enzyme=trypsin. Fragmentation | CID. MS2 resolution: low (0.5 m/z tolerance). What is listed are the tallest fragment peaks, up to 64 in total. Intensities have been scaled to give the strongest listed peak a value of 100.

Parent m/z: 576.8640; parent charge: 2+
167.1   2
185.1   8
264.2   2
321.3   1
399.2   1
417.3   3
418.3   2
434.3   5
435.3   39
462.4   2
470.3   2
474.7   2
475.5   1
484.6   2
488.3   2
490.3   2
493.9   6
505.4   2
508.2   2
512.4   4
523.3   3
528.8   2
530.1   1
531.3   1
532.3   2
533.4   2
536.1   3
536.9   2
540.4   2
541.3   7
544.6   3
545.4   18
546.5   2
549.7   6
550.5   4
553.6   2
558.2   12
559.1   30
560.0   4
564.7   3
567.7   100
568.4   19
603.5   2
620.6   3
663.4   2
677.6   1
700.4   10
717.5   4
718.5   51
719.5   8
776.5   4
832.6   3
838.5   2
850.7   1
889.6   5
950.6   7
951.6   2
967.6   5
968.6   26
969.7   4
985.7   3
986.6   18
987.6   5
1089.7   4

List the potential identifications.
R[+10.0083]PIILDNK[+8.0142]R[+10.0083] [very high, 99%]

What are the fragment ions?
567.7 (p-H2O 2+), 718.5 (b6), 435.3 (y3), 968.6 (b8), 986.6 (y8), 700.4 (b6-H2O), 185.1 (y1), 719.5 (b6 M+1), 950.6 (b8-H2O), 493.9 (y8 2+), 987.6 (y8 M+1), 889.6 (y7), 969.7 (b8 M+1), 776.5 (y6), 832.6 (b7), 417.3 (y3-H2O), 663.4 (y5), 264.2 (b2), 490.3 (b4), 321.3 (y2)

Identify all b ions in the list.
b2, b4, b6, b7 and b8.

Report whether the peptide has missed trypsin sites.
None.